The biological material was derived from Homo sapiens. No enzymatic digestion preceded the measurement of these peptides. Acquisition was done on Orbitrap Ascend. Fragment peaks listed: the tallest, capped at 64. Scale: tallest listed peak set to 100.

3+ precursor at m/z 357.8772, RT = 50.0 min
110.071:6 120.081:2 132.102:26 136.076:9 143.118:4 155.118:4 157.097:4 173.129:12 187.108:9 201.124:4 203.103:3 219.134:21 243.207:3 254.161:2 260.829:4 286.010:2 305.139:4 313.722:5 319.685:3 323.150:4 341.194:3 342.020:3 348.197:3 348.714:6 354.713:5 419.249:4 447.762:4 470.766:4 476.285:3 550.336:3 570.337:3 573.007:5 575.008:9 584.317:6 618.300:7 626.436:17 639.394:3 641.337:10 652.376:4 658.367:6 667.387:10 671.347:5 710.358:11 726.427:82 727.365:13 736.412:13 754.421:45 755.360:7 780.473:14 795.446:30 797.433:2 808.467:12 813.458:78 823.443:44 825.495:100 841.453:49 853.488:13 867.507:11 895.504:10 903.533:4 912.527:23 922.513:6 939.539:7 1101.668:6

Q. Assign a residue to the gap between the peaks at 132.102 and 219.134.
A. With a residue mass of 87.032, serine (S) matches the gap of 87.032.

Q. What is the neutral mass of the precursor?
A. Take the m/z, subtract 1.00728, multiply what remains by 3, and you get 1070.610 Da.

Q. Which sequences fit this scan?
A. SPRKDGLVSL
How sure: 99%

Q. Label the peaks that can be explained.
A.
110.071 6 n/a
120.081 2 n/a
132.102 26 y1
136.076 9 n/a
143.118 4 n/a
155.118 4 n/a
157.097 4 a2
173.129 12 n/a
187.108 9 n/a
201.124 4 y2-H2O
203.103 3 n/a
219.134 21 y2
243.207 3 n/a
254.161 2 n/a
260.829 4 n/a
286.010 2 n/a
305.139 4 n/a
313.722 5 n/a
319.685 3 n/a
323.150 4 n/a
341.194 3 b3
342.020 3 n/a
348.197 3 n/a
348.714 6 n/a
354.713 5 n/a
419.249 4 n/a
447.762 4 n/a
470.766 4 b9++
476.285 3 n/a
550.336 3 n/a
570.337 3 n/a
573.007 5 n/a
575.008 9 n/a
584.317 6 b5
618.300 7 n/a
626.436 17 n/a
639.394 3 n/a
641.337 10 b6
652.376 4 n/a
658.367 6 n/a
667.387 10 n/a
671.347 5 n/a
710.358 11 n/a
726.427 82 a7
727.365 13 n/a
736.412 13 b7-H2O
754.421 45 b7
755.360 7 n/a
780.473 14 n/a
795.446 30 n/a
797.433 2 n/a
808.467 12 n/a
813.458 78 n/a
823.443 44 n/a
825.495 100 a8
841.453 49 n/a
853.488 13 b8
867.507 11 n/a
895.504 10 n/a
903.533 4 n/a
912.527 23 n/a
922.513 6 b9-H2O
939.539 7 n/a
1101.668 6 n/a

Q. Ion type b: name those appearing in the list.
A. b3, b5, b6, b7, b8 and b9.